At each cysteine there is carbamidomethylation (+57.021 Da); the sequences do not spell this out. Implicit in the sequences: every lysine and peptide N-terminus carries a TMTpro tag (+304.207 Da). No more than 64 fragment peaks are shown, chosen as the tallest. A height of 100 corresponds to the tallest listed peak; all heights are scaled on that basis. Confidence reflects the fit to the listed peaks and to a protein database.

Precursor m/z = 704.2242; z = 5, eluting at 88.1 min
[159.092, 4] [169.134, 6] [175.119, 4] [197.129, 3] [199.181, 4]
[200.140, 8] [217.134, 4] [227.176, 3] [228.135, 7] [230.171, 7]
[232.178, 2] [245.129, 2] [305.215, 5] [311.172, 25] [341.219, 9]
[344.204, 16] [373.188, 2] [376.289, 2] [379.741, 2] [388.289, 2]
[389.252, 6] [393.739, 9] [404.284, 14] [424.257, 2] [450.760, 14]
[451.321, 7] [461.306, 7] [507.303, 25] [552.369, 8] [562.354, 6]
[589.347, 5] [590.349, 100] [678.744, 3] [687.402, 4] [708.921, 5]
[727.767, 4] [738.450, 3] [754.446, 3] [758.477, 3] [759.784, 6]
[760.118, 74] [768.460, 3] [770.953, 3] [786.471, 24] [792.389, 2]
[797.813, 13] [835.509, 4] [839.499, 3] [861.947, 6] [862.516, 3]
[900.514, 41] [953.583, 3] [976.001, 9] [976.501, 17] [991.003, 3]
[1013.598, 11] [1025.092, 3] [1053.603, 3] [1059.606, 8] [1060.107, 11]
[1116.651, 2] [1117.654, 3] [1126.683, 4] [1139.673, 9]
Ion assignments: 590.35 -> b_3; 760.12 -> y_14+++; 900.51 -> b_6; 311.17 -> int. PVN; 786.47 -> b_5; 404.28 -> b_1; 797.81 -> y_15+++; 1013.60 -> b_7; 1139.67 -> y_14++; 341.22 -> int. NLL; 200.14 -> int. NL-CO; 552.37 -> y_2; 451.32 -> y_1; 228.14 -> int. NL; 461.31 -> b_2; 169.13 -> int. PV-CO; 562.35 -> a_3; 708.92 -> y_9++; 305.22 -> intact tag; 199.18 -> int. LL-CO; 835.51 -> y_16+++; 217.13 -> int. PF-CO; 1126.68 -> b_8; 687.40 -> b_4; 727.77 -> y_13+++; 159.09 -> imm. W; 738.45 -> y_3; 678.74 -> y_12+++; 197.13 -> int. PV; 758.48 -> a_5; 862.52 -> int. PFQGK; 839.50 -> y_4; 227.18 -> int. LL; 768.46 -> b_5-H2O; 953.58 -> y_11++; 376.29 -> a_1; 245.13 -> int. PF; 424.26 -> int. PVNL; 373.19 -> int. PFQ
Hits:
#1 VGEPVNLLIPFQGKPRPQVTWTK (99%)
Monoisotopic mass: 3516.0802 Da
Precursor mass error: +1.3 ppm
Cleavages seen: 17 of 22
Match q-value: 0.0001
Protein's organism: Mus musculus
Measured neutral mass: 3516.085 Da
Residues whose order the peaks leave open: G13-K14, P15-V19

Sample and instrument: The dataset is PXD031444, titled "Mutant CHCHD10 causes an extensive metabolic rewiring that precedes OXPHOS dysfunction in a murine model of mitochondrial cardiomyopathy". In terms of species, the sample is from Mus musculus. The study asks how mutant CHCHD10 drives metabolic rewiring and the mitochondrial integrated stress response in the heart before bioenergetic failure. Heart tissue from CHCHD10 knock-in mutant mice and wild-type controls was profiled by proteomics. Conditions of this sample: material: heart. Proteins were digested with trypsin. MS2 spectra: HCD, acquired on Orbitrap Fusion Lumos.